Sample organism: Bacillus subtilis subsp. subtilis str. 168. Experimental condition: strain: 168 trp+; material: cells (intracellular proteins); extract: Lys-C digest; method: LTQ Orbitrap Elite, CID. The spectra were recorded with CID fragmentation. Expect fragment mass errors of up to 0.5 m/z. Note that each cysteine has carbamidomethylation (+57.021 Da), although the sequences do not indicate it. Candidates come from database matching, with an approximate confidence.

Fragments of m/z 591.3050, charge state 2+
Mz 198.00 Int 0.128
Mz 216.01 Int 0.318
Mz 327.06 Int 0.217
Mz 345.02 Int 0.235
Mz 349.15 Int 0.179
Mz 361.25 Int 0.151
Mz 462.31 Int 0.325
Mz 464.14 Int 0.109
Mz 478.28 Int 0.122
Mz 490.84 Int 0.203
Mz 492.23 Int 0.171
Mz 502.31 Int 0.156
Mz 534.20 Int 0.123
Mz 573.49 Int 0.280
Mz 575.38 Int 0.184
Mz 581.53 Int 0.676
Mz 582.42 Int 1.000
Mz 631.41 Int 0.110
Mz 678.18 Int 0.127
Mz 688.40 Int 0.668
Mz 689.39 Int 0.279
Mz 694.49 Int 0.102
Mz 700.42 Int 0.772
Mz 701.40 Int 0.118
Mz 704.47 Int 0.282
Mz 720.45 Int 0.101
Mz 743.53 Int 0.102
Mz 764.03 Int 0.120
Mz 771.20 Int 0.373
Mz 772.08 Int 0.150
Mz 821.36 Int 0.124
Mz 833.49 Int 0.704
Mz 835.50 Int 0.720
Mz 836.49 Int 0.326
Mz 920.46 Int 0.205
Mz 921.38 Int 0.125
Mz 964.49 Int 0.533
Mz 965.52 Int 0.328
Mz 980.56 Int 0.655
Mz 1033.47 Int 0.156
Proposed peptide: NSFEELTTIK
ID confidence: near certain
Alternative assignments: none close
Error: -1.8 ppm | Matched intensity: 35% | From protein: 3-hexulose-6-phosphate synthase (hxlA, P42405) | Position in protein: 145-154 | Observed mass: 1180.595 Da | Residues the ladder does not order: T8-K10
Marked peaks:
Mz 198.00 Int 0.128 (?)
Mz 216.01 Int 0.318 (?)
Mz 327.06 Int 0.217 (?)
Mz 345.02 Int 0.235 (?)
Mz 349.15 Int 0.179 (b3)
Mz 361.25 Int 0.151 (y3)
Mz 462.31 Int 0.325 (y4)
Mz 464.14 Int 0.109 (?)
Mz 478.28 Int 0.122 (b4)
Mz 490.84 Int 0.203 (y8(2+))
Mz 492.23 Int 0.171 (?)
Mz 502.31 Int 0.156 (?)
Mz 534.20 Int 0.123 (y9(2+))
Mz 573.49 Int 0.280 (?)
Mz 575.38 Int 0.184 (y5)
Mz 581.53 Int 0.676 (?)
Mz 582.42 Int 1.000 (precursor-18(2+))
Mz 631.41 Int 0.110 (?)
Mz 678.18 Int 0.127 (?)
Mz 688.40 Int 0.668 (?)
Mz 689.39 Int 0.279 (?)
Mz 694.49 Int 0.102 (?)
Mz 700.42 Int 0.772 (?)
Mz 701.40 Int 0.118 (?)
Mz 704.47 Int 0.282 (y6)
Mz 720.45 Int 0.101 (b6)
Mz 743.53 Int 0.102 (?)
Mz 764.03 Int 0.120 (?)
Mz 771.20 Int 0.373 (?)
Mz 772.08 Int 0.150 (?)
Mz 821.36 Int 0.124 (b7)
Mz 833.49 Int 0.704 (y7)
Mz 835.50 Int 0.720 (?)
Mz 836.49 Int 0.326 (?)
Mz 920.46 Int 0.205 (?)
Mz 921.38 Int 0.125 (?)
Mz 964.49 Int 0.533 (?)
Mz 965.52 Int 0.328 (?)
Mz 980.56 Int 0.655 (y8)
Mz 1033.47 Int 0.156 (?)